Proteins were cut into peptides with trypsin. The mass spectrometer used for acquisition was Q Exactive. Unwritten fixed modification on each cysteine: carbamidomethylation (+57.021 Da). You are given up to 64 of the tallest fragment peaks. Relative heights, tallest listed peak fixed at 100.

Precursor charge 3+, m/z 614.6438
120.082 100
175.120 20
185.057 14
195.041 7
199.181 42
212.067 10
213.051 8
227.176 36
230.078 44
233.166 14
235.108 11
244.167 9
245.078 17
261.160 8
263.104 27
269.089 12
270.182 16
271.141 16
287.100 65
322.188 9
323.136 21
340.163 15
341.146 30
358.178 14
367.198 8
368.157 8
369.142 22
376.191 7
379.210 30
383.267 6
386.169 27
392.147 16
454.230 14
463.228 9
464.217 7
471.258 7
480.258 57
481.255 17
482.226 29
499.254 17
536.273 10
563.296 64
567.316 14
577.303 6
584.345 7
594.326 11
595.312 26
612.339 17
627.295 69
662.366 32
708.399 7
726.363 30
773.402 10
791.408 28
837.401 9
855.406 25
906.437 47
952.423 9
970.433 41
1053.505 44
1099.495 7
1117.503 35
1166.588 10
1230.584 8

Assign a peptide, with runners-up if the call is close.
DNGVLLIFDEVM(ox)TGFR
Conf.: 0.99
Competing matches: none

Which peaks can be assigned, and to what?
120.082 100 imm. F
175.120 20 y1
185.057 14 unassigned
195.041 7 unassigned
199.181 42 int. LL-CO
212.067 10 b2-H2O
213.051 8 b2-NH3
227.176 36 int. LL
230.078 44 b2
233.166 14 int. IF-CO
235.108 11 int. FD-CO
244.167 9 unassigned
245.078 17 int. DE
261.160 8 int. IF
263.104 27 int. FD
269.089 12 b3-H2O
270.182 16 int. GVL
271.141 16 int. NGV
287.100 65 b3
322.188 9 y2
323.136 21 unassigned
340.163 15 unassigned
341.146 30 unassigned
358.178 14 unassigned
367.198 8 unassigned
368.157 8 b4-H2O
369.142 22 b4-NH3
376.191 7 int. IFD
379.210 30 y3
383.267 6 int. GVLL
386.169 27 b4
392.147 16 int. FDE
454.230 14 unassigned
463.228 9 y4-NH3
464.217 7 unassigned
471.258 7 a5
480.258 57 y4
481.255 17 unassigned
482.226 29 b5-NH3
499.254 17 b5
536.273 10 unassigned
563.296 64 y5-CH4SO
567.316 14 unassigned
577.303 6 unassigned
584.345 7 a6
594.326 11 b6-H2O
595.312 26 b6-NH3
612.339 17 b6
627.295 69 y5
662.366 32 y6-CH4SO
708.399 7 b7-NH3
726.363 30 y6
773.402 10 unassigned
791.408 28 y7-CH4SO
837.401 9 y7-H2O
855.406 25 y7
906.437 47 y8-CH4SO
952.423 9 y8-H2O
970.433 41 y8
1053.505 44 y9-CH4SO
1099.495 7 y9-H2O
1117.503 35 y9
1166.588 10 y10-CH4SO
1230.584 8 y10

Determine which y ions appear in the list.
y1, y2, y3, y4, y5, y6, y7, y8, y9 and y10.

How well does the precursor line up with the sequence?
The m/z should be 614.6416 in theory, so the error is +3.6 ppm.

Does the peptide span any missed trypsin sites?
Missed cleavages: none.